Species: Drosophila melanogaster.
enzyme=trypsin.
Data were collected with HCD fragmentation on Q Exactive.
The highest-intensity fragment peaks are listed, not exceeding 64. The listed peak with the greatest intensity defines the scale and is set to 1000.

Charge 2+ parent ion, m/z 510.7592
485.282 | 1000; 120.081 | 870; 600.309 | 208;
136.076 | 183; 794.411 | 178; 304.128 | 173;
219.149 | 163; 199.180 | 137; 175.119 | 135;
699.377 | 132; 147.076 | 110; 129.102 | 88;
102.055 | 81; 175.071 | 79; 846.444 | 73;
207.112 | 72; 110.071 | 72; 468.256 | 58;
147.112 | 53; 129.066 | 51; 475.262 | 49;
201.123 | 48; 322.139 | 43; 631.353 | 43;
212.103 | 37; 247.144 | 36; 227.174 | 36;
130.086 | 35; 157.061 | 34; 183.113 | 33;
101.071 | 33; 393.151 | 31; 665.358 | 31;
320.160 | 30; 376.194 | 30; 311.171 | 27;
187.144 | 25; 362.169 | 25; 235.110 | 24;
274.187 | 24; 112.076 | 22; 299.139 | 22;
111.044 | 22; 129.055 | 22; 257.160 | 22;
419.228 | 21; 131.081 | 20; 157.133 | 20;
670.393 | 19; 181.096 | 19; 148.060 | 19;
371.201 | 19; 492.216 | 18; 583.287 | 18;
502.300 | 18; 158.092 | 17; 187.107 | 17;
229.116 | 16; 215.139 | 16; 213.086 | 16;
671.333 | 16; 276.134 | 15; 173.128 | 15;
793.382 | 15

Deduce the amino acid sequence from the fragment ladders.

The precursor has m/z 510.7592 and charge 2+, which gives a neutral mass of 1019.504 Da.

y-ion series, C-terminus onward, starting at 19.018 (water plus a proton):
y1 175.119: +156.101 = R
y2 274.187: +99.068 = V
y4 485.282: +211.095 = a gap (could be N + P, in either order)
y5 600.309: +115.027 = D
y6 699.377: +99.068 = V
y7 846.444: +147.067 = F
MH+ minus the last y ion: 174.07 = a mass that would fit S + S

b series from the N-terminal end, starting value H+ (1.007):
b2 175.071: +174.064 = a gap (could be A + C, or S + S, in either order)
b3 322.139: +147.068 = F

Together the steps give {174.064}FVD{211.095}VR, with each open stretch written as its mass.

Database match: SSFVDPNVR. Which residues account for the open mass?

Gap 174.064 -> SS (174.064)
Gap 211.095 -> PN (211.096)
The peptide's calculated mass is 1019.504 Da.

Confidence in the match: 99%
Annotated peaks: immonium F = 120.08; a2 = 147.08; b2-H2O = 157.06; y1-NH3 = 158.09; b2 = 175.07; y1 = 175.12; internal PN = 212.10; internal DP = 213.09; internal FV-CO = 219.15; internal FV = 247.14; y2-NH3 = 257.16; y2 = 274.19; b3-H2O = 304.13; internal PNV = 311.17; b3 = 322.14; internal FVD = 362.17; y3-NH3 = 371.20; y4-NH3 = 468.26; y4 = 485.28; y5-NH3 = 583.29; y5 = 600.31; y6 = 699.38; y7 = 846.44